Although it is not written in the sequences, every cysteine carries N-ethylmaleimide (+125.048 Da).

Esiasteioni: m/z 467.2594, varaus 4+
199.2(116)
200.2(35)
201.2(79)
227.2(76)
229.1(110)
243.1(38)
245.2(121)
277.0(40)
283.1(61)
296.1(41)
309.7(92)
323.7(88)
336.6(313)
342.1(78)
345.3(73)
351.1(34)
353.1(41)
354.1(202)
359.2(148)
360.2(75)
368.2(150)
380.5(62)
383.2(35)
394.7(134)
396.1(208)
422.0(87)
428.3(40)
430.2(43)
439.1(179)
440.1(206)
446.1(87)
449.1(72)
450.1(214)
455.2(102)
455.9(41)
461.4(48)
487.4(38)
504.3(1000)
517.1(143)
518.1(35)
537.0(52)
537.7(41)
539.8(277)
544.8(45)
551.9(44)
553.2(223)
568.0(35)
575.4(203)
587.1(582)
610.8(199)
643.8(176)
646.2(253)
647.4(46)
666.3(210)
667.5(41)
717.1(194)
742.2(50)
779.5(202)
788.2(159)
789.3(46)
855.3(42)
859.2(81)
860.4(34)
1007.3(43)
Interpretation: GRVGFEAAAPMLIIGAHR
Confidence: very strong
Molecular formula: C83H136N26O21S
Monoisotopic mass: 1865.0094 Da
Error: -0.5 ppm
Matched intensity: 57%
Precursor neutral mass: 1865.008 Da
Marked peaks: y5++ at 277.0, b3-NH3 at 296.1, b6++ at 323.7, y9+++ at 336.6, a4 at 342.1, b4-NH3 at 353.1, b7++ at 359.2, y3 at 383.2, b8++ at 394.7, y4-H2O or b9-NH3++ at 422.0, b9++ at 430.2, y4 at 440.1, y9++ at 504.3, b5 at 517.1, b5 isotope at 518.1, y10++ at 539.8, y5 at 553.2, y11++ at 575.4, y12++ at 610.8, b6 at 646.2, y6 at 666.3, y6 isotope at 667.5, b7 at 717.1, b15++ at 742.2, y7 at 779.5, b8 at 788.2, b8 isotope at 789.3, b9 at 859.2

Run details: Digestion enzyme: trypsin. Acquired on Orbitrap Fusion Lumos with HCD. The fragment scans are low resolution (about ±0.5 m/z).